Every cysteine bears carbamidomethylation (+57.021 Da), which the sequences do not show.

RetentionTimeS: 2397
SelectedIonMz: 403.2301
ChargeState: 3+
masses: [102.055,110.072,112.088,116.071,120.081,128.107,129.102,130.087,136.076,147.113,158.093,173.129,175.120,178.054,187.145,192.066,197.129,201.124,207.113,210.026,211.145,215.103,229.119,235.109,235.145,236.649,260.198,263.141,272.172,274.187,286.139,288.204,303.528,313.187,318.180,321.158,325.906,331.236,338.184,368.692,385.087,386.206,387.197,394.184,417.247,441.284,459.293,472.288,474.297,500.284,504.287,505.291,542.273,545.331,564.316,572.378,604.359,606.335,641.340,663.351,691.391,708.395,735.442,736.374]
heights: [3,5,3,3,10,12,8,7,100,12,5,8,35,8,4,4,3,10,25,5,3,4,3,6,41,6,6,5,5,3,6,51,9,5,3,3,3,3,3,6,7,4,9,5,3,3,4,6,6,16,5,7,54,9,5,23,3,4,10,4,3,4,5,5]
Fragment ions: y_1 +K at 147.113, y_2 +I at 260.198, y_4 +DV at 474.297, y_5 +A at 545.331, y_6 +Y at 708.395, b_3 +TRE at 387.197, b_4 +I at 500.284, b_5 +Y at 663.351, y_1-18 at 129.102, y_1-17 at 130.087, a_4 at 472.288, internal ADV at 286.139, E immonium at 102.055, R-17 immonium at 112.088, Y immonium at 136.076
Assignment: TREIYADVIK - 99%
Chemical formula: C54H90N14O17
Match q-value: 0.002
Source protein: Phosphoglycerate kinase (pgk, A0ABT6TPL5)
Position in protein: 299-308
Observed mass: 1206.668 Da

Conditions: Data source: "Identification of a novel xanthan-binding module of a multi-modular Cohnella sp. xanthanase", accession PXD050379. The biological material was derived from Cohnella sp. The sample was digested using trypsin. The mass spectrometer used was Q Exactive HF, with HCD as the fragmentation method.